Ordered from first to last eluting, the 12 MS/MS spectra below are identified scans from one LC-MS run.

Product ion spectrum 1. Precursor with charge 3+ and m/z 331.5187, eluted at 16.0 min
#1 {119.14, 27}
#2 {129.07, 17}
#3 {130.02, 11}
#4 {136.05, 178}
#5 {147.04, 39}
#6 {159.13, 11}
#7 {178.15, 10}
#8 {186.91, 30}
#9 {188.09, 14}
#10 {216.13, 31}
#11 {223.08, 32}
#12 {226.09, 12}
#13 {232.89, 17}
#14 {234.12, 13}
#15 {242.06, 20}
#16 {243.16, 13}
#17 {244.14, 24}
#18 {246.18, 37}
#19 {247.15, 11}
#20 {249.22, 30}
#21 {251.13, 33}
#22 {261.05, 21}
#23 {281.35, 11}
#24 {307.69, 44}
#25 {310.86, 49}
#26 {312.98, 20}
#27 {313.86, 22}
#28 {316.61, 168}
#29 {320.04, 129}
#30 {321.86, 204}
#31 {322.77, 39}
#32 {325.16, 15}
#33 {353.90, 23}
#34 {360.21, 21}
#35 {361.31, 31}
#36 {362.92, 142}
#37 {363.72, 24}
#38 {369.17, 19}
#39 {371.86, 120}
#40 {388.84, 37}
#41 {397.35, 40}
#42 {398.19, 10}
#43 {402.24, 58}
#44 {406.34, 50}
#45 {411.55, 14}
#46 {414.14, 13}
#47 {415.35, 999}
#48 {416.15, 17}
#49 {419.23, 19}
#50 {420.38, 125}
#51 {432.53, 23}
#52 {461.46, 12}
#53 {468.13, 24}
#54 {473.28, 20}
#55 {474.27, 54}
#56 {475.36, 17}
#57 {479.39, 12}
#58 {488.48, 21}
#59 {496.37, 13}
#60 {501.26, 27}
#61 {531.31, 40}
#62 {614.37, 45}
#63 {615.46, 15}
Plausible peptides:
  YSQLEKPK: 0.99
Error: +0.4 ppm
Peak annotations: {"136.05": "Y immonium", "147.04": "y1+", "223.08": "a2+", "244.14": "y2+", "307.69": "y5++", "362.92": "y6-H2O++", "371.86": "y6++", "415.35": "y7++", "501.26": "y4+", "614.37": "y5+", "615.46": "y5+ isotope"}

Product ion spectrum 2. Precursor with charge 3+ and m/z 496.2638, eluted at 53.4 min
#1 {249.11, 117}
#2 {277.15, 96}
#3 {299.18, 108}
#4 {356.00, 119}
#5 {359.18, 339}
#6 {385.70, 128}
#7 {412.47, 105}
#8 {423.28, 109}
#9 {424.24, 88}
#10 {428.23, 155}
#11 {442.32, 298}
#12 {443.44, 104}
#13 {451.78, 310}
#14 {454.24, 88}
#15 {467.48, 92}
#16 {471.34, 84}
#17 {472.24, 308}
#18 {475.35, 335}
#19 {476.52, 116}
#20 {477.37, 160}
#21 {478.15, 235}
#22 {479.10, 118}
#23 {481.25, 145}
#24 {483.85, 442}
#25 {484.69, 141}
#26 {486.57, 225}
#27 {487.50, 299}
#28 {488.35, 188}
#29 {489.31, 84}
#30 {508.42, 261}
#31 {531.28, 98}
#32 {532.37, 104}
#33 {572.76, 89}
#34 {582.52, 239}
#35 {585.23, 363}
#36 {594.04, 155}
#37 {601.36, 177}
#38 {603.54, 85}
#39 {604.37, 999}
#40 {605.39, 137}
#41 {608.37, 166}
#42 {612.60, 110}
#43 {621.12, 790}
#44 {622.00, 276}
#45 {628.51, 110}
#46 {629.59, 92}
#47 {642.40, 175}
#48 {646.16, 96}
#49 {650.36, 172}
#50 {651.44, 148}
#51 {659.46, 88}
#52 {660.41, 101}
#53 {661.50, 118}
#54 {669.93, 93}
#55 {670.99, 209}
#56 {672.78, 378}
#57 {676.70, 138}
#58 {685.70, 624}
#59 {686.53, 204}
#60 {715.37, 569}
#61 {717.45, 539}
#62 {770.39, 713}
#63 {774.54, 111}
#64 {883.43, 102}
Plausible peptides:
  AAEAELGQIESQLK: 0.99
Error: +1.4 ppm
Peak annotations: {"385.70": "b8++", "423.28": "y7++", "442.32": "b9++", "451.78": "y8++", "454.24": "b5-H2O+", "472.24": "b5+", "475.35": "y4+", "476.52": "y4+ isotope", "508.42": "y9++", "572.76": "y10++", "585.23": "b6+", "604.37": "y5+", "605.39": "y5+ isotope", "608.37": "y11++", "642.40": "b7+", "670.99": "b13++", "672.78": "y12++", "717.45": "y6+", "770.39": "b8+", "883.43": "b9+"}

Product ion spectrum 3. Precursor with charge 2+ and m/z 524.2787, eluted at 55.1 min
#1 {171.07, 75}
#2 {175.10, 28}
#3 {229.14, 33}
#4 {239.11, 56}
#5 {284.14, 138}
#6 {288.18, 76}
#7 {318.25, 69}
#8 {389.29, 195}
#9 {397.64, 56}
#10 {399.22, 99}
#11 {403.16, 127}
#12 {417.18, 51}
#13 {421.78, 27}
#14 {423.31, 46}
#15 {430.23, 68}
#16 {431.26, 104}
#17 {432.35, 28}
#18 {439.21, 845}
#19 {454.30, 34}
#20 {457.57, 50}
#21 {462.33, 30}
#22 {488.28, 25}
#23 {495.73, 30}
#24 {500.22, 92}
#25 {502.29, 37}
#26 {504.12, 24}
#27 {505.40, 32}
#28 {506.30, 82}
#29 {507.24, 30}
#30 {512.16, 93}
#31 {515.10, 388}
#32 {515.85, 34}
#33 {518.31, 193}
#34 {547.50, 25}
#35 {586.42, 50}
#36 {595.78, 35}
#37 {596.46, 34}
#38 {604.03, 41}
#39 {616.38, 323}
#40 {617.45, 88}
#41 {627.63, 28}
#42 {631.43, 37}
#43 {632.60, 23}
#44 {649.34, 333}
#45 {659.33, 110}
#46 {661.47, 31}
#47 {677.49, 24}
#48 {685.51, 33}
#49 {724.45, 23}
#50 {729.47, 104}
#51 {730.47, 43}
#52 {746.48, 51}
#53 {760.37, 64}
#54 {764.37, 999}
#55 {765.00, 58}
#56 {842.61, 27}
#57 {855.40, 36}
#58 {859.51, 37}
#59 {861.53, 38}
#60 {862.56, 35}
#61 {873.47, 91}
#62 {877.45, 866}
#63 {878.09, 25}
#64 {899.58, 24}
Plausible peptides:
  GIIDMETLR: 0.99
Error: -0.2 ppm
Peak annotations: {"171.07": "b2+", "175.10": "y1+", "284.14": "b3+", "288.18": "y2+", "389.29": "y3+", "399.22": "b4+", "439.21": "y7++", "495.73": "y8++", "500.22": "y4-H2O+", "502.29": "a5+", "512.16": "b5-H2O+", "515.10": "parent-H2O++", "518.31": "y4+", "649.34": "y5+", "659.33": "b6+", "760.37": "b7+", "764.37": "y6+", "855.40": "b8-H2O+", "859.51": "y7-H2O+", "873.47": "b8+", "877.45": "y7+"}

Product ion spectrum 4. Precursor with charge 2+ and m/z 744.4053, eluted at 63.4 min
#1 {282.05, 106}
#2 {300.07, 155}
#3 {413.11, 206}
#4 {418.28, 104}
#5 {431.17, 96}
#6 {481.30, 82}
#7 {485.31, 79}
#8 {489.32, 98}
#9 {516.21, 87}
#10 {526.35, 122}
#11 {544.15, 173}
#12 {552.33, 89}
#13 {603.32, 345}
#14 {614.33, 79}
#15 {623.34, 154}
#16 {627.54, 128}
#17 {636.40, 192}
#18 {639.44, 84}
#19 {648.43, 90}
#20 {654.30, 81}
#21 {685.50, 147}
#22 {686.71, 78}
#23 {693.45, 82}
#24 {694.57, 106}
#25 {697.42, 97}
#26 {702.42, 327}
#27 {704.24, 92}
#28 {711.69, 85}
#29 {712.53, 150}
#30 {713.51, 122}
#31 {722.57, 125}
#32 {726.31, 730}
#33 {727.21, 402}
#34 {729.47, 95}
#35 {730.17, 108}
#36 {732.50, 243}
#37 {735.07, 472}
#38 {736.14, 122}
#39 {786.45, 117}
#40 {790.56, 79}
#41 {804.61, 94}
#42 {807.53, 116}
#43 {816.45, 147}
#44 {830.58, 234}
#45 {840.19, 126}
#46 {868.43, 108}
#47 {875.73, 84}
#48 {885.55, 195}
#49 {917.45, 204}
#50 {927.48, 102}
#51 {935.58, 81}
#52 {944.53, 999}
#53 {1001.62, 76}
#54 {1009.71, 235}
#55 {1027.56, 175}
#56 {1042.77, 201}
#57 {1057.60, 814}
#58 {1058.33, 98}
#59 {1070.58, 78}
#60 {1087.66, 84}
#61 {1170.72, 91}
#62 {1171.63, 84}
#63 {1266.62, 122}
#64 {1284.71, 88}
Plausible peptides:
  DTTILNQVNATLGK: 0.99
Error: -2.1 ppm
Peak annotations: {"300.07": "b3-H2O+", "413.11": "b4-H2O+", "418.28": "y4+", "431.17": "b4+", "489.32": "y5+", "526.35": "b5-H2O+", "544.15": "b5+", "603.32": "y6+", "636.40": "y12++", "702.42": "y7+", "735.07": "parent-H2O++", "786.45": "b7+", "830.58": "y8+", "868.43": "b8-NH3+", "885.55": "b8+", "927.48": "y9-NH3+", "944.53": "y9+", "1057.60": "y10+", "1070.58": "b10+", "1170.72": "y11+", "1266.62": "b12-H2O+", "1284.71": "b12+"}

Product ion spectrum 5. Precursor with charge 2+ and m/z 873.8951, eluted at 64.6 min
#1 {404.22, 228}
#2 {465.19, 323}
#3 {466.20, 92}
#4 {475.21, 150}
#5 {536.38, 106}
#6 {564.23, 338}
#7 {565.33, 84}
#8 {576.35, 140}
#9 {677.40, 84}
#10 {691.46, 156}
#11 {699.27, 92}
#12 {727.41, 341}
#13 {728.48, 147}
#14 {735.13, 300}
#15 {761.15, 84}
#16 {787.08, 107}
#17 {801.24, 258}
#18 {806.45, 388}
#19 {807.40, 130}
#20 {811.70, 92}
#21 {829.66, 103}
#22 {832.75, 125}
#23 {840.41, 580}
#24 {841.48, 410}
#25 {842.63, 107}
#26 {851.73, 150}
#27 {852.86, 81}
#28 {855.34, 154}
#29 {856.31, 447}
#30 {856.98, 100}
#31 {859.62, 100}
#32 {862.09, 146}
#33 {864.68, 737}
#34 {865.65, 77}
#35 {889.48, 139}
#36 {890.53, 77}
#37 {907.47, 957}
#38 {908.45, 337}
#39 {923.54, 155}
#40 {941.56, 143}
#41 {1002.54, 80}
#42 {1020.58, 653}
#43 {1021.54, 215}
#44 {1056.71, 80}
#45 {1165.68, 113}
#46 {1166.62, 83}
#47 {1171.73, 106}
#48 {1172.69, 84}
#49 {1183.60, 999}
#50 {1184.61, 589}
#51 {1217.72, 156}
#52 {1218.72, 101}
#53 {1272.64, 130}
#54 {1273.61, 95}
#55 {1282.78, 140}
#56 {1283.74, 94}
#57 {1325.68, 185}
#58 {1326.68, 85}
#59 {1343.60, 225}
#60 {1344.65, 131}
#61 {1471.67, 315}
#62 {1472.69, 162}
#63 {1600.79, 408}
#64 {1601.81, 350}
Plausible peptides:
  YDWVYITDDTAKEQ: 0.99
Error: -1.6 ppm
Peak annotations: {"404.22": "y3+", "465.19": "b3+", "466.20": "b3+ isotope", "475.21": "y4+", "536.38": "a4+", "564.23": "b4+", "565.33": "b4+ isotope", "576.35": "y5+", "691.46": "y6+", "727.41": "b5+", "728.48": "b5+ isotope", "735.13": "y12++", "806.45": "y7+", "807.40": "y7+ isotope", "840.41": "b6+", "864.68": "parent-H2O++", "889.48": "y8-H2O+", "907.47": "y8+", "908.45": "y8+ isotope", "923.54": "b7-H2O+", "941.56": "b7+", "1002.54": "y9-H2O+", "1020.58": "y9+", "1021.54": "y9+ isotope", "1183.60": "y10+", "1184.61": "y10+ isotope", "1272.64": "b10+", "1273.61": "b10+ isotope", "1282.78": "y11+", "1283.74": "y11+ isotope", "1325.68": "b11-H2O+", "1326.68": "b11-H2O+ isotope", "1343.60": "b11+", "1344.65": "b11+ isotope", "1471.67": "b12+", "1472.69": "b12+ isotope", "1600.79": "b13+", "1601.81": "b13+ isotope"}

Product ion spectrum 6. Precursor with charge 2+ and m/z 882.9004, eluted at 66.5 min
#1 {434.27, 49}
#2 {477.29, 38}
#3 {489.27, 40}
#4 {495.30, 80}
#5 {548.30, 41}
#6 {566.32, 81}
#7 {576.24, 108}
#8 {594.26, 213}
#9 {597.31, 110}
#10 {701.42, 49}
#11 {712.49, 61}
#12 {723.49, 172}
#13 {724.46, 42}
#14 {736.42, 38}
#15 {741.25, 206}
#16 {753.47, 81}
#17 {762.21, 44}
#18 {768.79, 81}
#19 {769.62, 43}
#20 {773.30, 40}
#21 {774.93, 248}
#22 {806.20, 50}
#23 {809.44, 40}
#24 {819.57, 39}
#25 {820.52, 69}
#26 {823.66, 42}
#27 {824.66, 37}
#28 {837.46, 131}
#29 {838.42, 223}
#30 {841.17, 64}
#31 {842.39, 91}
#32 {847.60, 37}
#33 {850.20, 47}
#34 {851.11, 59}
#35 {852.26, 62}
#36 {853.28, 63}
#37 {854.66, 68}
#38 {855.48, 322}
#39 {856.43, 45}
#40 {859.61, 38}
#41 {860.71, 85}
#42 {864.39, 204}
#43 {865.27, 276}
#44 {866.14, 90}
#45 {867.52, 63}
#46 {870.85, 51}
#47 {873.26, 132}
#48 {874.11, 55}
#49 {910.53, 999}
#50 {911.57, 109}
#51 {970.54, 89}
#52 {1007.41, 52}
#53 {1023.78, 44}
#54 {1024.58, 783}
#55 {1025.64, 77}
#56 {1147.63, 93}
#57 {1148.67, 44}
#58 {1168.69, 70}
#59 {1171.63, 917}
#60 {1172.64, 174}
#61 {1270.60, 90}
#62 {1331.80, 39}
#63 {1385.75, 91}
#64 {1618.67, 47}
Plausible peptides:
  SEYDVFNPTDYSSLK: 0.99
Error: -1.6 ppm
Peak annotations: {"434.27": "y4+", "477.29": "b4-H2O+", "495.30": "b4+", "566.32": "a5+", "576.24": "b5-H2O+", "594.26": "b5+", "597.31": "y5+", "712.49": "y6+", "723.49": "b6-H2O+", "724.46": "b6-H2O+ isotope", "741.25": "b6+", "774.93": "y13++", "837.46": "b7-H2O+", "838.42": "b7-NH3+", "855.48": "b7+", "856.43": "b7+ isotope", "910.53": "y8+", "911.57": "y8+ isotope", "1024.58": "y9+", "1025.64": "y9+ isotope", "1171.63": "y10+", "1172.64": "y10+ isotope", "1270.60": "y11+", "1385.75": "y12+", "1618.67": "b14+"}

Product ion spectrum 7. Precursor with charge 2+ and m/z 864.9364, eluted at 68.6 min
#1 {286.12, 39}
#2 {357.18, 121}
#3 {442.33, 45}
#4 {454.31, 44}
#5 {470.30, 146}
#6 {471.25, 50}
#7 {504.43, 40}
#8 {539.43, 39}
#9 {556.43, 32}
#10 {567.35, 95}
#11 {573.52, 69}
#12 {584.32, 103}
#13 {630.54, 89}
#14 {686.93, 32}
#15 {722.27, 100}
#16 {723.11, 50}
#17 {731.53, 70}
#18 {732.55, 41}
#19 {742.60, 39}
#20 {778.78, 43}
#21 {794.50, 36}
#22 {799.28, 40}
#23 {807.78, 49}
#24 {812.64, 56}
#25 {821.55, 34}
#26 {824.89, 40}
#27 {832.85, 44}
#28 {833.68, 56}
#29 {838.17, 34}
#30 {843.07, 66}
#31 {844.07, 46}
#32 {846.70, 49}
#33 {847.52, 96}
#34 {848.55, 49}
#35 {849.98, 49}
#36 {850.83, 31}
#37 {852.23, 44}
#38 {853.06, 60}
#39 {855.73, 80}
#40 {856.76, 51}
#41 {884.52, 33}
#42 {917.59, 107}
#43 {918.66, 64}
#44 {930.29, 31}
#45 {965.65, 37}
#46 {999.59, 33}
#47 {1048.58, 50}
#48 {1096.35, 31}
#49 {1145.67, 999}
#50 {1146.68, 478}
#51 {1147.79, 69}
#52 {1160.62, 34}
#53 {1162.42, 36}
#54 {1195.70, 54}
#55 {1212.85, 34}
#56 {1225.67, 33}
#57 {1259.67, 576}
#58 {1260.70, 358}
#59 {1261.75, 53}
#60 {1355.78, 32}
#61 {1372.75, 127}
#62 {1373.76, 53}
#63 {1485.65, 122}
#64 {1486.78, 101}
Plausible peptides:
  DGLAINPMGENIM[Oxidation]LPK: 0.99
Error: -0.2 ppm
Peak annotations: {"286.12": "b3+", "357.18": "b4+ or y3+", "442.33": "a5+", "470.30": "b5+", "471.25": "b5+ isotope", "504.43": "y4+", "556.43": "a6+", "567.35": "b6-NH3+", "573.52": "y10++", "584.32": "b6+", "630.54": "y11++", "722.27": "y13++", "731.53": "y6+", "732.55": "y6+ isotope", "794.50": "b8-H2O+", "812.64": "b8+", "855.73": "parent-H2O++", "917.59": "y8+", "918.66": "y8+ isotope", "1048.58": "y9+", "1145.67": "y10+", "1146.68": "y10+ isotope", "1225.67": "b12+", "1259.67": "y11+", "1260.70": "y11+ isotope", "1372.75": "y12+ or b13+", "1485.65": "b14+", "1486.78": "b14+ isotope"}

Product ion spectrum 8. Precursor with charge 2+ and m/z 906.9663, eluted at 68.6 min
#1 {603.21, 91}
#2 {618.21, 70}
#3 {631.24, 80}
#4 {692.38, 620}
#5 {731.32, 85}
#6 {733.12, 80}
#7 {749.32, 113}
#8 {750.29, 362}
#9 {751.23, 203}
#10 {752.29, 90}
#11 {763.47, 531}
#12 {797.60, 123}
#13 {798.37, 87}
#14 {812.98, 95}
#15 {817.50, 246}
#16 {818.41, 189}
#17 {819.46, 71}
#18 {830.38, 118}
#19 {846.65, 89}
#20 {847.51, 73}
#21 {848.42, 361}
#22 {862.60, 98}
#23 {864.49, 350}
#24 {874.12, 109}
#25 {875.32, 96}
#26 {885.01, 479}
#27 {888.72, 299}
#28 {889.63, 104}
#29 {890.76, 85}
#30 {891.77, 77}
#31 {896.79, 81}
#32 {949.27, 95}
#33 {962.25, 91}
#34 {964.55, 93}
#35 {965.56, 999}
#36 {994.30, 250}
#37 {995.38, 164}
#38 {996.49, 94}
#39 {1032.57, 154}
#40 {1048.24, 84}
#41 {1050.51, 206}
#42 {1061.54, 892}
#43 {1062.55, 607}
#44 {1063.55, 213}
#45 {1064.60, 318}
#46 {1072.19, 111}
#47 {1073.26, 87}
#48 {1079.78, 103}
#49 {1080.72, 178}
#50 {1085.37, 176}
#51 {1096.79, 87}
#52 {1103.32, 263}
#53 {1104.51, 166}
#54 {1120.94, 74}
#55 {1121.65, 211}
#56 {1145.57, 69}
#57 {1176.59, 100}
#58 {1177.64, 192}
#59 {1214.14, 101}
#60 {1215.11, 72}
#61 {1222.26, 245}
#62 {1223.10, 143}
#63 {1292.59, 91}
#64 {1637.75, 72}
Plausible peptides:
  EYDLDLVTTAPSVVYK: 0.90
Error: -0.7 ppm
Peak annotations: {"618.21": "b5-H2O+", "692.38": "y6+", "731.32": "b6-H2O+", "749.32": "b6+", "763.47": "y7+", "830.38": "b7-H2O+", "848.42": "b7+", "864.49": "y8+", "965.56": "y9+", "1032.57": "b9-H2O+", "1050.51": "b9+", "1064.60": "y10+", "1121.65": "b10+", "1177.64": "y11+", "1292.59": "y12+"}

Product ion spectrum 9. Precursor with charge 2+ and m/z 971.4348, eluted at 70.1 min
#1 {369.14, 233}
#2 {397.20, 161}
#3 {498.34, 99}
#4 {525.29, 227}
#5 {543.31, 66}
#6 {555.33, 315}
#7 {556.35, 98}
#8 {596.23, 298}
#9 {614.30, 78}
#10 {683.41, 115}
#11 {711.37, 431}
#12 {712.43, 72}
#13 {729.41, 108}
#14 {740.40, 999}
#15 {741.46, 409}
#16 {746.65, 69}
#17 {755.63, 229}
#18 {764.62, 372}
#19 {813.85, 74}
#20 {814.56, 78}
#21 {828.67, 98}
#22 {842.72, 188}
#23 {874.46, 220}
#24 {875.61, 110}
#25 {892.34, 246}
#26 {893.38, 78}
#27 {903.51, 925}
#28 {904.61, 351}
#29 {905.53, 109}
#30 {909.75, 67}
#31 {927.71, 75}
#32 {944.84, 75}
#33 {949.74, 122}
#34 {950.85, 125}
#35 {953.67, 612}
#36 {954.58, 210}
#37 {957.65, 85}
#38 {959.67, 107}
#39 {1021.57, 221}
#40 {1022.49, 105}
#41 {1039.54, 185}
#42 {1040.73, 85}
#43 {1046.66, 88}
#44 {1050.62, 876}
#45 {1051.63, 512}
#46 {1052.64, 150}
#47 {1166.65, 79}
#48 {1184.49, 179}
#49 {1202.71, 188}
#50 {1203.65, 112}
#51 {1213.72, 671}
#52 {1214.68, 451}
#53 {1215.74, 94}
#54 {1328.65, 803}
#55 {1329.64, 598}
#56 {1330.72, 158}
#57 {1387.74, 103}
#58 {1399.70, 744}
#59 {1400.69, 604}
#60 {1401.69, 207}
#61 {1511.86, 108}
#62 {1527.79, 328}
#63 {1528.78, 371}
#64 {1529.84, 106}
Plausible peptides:
  EEGVQADYFYGQGGFFK: 0.99
Error: -1.6 ppm
Peak annotations: {"397.20": "b4-H2O+", "498.34": "y4+", "525.29": "b5-H2O+", "543.31": "b5+", "555.33": "y5+", "556.35": "y5+ isotope", "596.23": "b6-H2O+", "614.30": "b6+", "683.41": "y6+", "711.37": "b7-H2O+", "729.41": "b7+", "740.40": "y7+", "741.46": "y7+ isotope", "764.62": "y13++", "813.85": "y14++", "842.72": "y15++", "874.46": "b8-H2O+", "875.61": "b8-H2O+ isotope", "892.34": "b8+", "893.38": "b8+ isotope", "903.51": "y8+", "904.61": "y8+ isotope", "1021.57": "b9-H2O+", "1039.54": "b9+", "1040.73": "b9+ isotope", "1050.62": "y9+", "1051.63": "y9+ isotope", "1184.49": "b10-H2O+", "1202.71": "b10+", "1203.65": "b10+ isotope", "1213.72": "y10+", "1214.68": "y10+ isotope", "1328.65": "y11+", "1329.64": "y11+ isotope", "1387.74": "b12+", "1399.70": "y12+", "1400.69": "y12+ isotope", "1527.79": "y13+", "1528.78": "y13+ isotope"}

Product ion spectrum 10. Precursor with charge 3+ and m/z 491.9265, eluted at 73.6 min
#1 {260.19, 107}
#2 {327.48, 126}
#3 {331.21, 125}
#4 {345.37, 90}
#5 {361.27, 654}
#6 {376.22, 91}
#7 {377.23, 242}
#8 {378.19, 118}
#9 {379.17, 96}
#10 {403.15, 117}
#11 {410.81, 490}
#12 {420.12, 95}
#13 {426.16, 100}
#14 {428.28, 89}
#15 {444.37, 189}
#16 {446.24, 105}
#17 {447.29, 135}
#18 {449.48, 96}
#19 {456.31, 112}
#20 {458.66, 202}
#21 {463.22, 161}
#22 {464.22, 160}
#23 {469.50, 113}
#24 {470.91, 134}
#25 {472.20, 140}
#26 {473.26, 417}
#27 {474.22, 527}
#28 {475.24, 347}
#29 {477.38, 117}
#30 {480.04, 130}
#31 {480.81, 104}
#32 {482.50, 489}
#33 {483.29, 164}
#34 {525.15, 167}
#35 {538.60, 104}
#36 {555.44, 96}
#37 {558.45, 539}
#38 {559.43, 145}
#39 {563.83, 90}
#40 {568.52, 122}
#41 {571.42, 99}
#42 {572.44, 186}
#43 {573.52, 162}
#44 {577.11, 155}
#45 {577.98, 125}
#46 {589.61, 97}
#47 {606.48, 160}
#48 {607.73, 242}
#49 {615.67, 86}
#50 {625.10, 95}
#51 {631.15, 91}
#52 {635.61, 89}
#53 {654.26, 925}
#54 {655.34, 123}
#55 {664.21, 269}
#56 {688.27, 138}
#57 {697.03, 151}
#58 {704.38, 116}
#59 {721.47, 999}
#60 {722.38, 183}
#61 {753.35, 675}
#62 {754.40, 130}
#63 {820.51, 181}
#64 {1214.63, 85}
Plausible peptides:
  FDYVEVYNLAIK: 0.99
Error: +1.7 ppm
Peak annotations: {"260.19": "y2+", "331.21": "y3+", "361.27": "y6++", "377.23": "b6++", "410.81": "y7++", "426.16": "b3+", "444.37": "y4+", "458.66": "b7++", "525.15": "b4+ or y9++", "558.45": "y5+", "559.43": "y5+ isotope", "572.44": "b9++", "606.48": "y10++", "607.73": "b10++", "654.26": "b5+", "655.34": "b5+ isotope", "664.21": "b11++ or y11++", "704.38": "y6-NH3+", "721.47": "y6+", "722.38": "y6+ isotope", "753.35": "b6+", "754.40": "b6+ isotope", "820.51": "y7+", "1214.63": "b10+"}

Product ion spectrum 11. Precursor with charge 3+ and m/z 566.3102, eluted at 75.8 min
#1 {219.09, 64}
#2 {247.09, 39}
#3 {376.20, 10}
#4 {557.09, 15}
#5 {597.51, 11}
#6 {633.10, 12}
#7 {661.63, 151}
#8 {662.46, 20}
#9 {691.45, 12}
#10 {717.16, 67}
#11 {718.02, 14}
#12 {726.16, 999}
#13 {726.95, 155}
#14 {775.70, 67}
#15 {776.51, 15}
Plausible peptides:
  FVEGATELIYDALKK: 0.90
Error: +0.3 ppm
Peak annotations: {"219.09": "a2+", "247.09": "b2+", "376.20": "b3+", "661.63": "y12++", "717.16": "y13-H2O++", "726.16": "y13++", "775.70": "y14++"}

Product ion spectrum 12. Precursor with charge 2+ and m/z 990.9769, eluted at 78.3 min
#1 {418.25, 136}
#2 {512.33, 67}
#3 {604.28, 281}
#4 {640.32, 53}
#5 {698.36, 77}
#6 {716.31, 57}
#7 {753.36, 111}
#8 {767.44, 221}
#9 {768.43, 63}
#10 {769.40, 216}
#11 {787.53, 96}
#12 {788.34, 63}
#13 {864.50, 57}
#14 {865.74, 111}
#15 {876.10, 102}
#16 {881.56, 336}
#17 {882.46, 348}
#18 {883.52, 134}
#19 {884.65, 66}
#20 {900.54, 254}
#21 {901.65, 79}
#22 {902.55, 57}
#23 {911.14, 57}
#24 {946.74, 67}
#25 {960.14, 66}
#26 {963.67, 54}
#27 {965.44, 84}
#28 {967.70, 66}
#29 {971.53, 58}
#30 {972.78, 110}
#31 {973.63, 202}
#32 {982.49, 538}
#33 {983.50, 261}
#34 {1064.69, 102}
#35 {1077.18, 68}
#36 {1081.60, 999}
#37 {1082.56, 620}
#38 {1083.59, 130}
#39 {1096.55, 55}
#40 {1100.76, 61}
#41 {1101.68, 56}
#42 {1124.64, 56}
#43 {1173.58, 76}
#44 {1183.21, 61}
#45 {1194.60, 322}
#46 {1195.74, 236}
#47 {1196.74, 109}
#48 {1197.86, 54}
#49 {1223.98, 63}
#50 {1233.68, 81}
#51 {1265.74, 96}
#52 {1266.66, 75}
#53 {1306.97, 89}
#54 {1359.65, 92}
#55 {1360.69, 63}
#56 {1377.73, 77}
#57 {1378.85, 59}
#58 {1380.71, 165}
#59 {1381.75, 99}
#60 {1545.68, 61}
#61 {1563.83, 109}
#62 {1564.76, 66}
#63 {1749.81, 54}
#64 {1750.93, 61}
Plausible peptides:
  ETIADADAIVTNYWWGR: 0.99
Error: +0.8 ppm
Peak annotations: {"418.25": "y3+", "512.33": "b5-H2O+", "604.28": "y4+", "698.36": "b7-H2O+", "716.31": "b7+", "767.44": "y5+", "768.43": "y5+ isotope", "769.40": "b8-H2O+", "787.53": "b8+", "788.34": "b8+ isotope", "864.50": "y6-NH3+", "876.10": "y15++", "881.56": "y6+", "882.46": "b9-H2O+", "883.52": "b9-H2O+ isotope", "900.54": "b9+", "901.65": "b9+ isotope", "965.44": "y7-NH3+", "971.53": "a10+", "1081.60": "y8+", "1082.56": "y8+ isotope", "1100.76": "b11+", "1194.60": "y9+", "1195.74": "y9+ isotope", "1265.74": "y10+", "1266.66": "y10+ isotope", "1359.65": "b13-H2O+", "1377.73": "b13+", "1378.85": "b13+ isotope", "1380.71": "y11+", "1381.75": "y11+ isotope", "1545.68": "b14-H2O+", "1563.83": "b14+", "1564.76": "b14+ isotope", "1749.81": "b15+"}

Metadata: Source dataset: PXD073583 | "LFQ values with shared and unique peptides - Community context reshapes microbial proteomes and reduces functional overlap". Sample details: medium: YCFA medium. Protease used: trypsin. Fragmentation type: CID. The fragment scans are low resolution (about ±0.5 m/z).